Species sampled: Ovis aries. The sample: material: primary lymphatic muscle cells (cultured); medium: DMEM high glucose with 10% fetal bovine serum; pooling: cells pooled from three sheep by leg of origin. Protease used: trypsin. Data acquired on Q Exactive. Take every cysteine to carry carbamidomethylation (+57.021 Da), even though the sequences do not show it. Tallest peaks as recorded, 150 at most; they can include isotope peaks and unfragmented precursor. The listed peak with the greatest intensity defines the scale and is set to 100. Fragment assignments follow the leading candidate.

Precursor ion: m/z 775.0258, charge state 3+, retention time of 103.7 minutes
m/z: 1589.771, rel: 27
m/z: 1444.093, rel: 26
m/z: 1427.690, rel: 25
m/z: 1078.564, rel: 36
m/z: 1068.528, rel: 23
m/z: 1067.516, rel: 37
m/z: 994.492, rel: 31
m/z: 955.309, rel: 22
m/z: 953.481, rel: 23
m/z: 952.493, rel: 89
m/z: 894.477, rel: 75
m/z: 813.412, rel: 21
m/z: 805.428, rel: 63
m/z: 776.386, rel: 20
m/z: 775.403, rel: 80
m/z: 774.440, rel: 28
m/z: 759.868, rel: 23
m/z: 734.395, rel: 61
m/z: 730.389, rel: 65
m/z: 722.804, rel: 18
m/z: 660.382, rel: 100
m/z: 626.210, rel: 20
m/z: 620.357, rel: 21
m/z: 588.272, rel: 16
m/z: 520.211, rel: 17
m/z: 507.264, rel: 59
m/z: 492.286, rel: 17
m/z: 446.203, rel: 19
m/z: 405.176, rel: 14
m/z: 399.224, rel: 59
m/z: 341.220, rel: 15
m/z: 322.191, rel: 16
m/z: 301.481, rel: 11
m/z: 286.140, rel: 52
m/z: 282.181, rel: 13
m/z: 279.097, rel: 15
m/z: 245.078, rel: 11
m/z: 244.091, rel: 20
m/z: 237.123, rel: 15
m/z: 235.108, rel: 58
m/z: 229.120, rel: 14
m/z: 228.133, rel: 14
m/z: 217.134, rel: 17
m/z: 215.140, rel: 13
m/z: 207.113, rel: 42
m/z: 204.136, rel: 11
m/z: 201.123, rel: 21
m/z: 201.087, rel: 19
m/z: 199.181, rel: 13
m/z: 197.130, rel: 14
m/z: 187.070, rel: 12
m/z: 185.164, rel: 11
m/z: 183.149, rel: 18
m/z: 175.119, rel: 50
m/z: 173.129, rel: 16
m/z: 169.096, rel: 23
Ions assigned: 175.119 -> y1 +R; 322.191 -> y2 +F; 507.264 -> y4 +NA; 620.357 -> y5 +I; 734.395 -> y6 +N; 805.428 -> y7 +A; 952.493 -> y8 +F; 1067.516 -> y9 +D; 626.210 -> b5; 405.176 -> internal QFE; 1068.528 -> y9 isotope
Putative peptide: YGMNCLIQFEDFANINAFR 0.99
PTMs: only the fixed ones
Monoisotopic mass: 2322.0562 Da
Error: -0.3 ppm
Backbone bonds with an ion: 9 of 18